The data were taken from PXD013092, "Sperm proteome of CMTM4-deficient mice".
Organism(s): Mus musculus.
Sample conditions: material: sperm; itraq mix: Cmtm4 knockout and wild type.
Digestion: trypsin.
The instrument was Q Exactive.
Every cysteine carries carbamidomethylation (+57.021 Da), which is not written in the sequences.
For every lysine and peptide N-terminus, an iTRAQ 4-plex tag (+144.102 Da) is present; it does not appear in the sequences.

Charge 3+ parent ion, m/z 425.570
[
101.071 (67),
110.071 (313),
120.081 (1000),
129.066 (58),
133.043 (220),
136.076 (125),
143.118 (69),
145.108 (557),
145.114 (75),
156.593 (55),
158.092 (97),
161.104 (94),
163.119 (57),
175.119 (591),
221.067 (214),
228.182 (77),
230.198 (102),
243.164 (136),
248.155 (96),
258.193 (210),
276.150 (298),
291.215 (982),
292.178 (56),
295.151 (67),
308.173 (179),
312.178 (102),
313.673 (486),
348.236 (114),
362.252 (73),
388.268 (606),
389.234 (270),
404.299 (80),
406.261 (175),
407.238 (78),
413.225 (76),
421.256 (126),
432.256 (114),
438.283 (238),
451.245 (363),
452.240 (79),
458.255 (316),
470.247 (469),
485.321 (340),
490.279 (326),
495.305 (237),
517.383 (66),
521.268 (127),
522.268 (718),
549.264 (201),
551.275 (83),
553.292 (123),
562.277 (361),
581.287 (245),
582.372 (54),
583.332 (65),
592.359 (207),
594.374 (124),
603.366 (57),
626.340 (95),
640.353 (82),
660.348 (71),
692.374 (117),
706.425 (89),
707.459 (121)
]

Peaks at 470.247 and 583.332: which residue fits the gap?
The gap equals 113.085 and corresponds to leucine or isoleucine (L/I), which has a residue mass of 113.084.

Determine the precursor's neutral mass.
Taking the proton mass 1.00728 off the m/z and then multiplying by 3 gives 1273.688 Da.

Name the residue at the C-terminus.
Arginine (R)

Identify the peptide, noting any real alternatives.
1. YVDLGLGTHR (very strong)

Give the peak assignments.
110.071 (imm. H); 136.076 (imm. Y); 145.108 (cleaved tag); 156.593 (y2^2); 158.092 (y1-17); 175.119 (y1); 295.151 (y2-17); 308.173 (b1); 312.178 (y2); 389.234 (b2-18); 407.238 (b2); 413.225 (y3); 452.240 (y4-18); 470.247 (y4); 522.268 (b3); 583.332 (y5); 640.353 (y6); 692.374 (b5)

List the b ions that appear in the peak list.
b1, b2, b3 and b5.

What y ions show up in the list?
y1, y2, y3, y4, y5 and y6.

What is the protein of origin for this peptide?
E3 ubiquitin-protein ligase RNF213 (Rnf213, E9Q555), residues 3087 to 3096.

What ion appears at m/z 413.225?
m/z 413.225 represents y3, namely the last 3 residues (THR), charge 1+.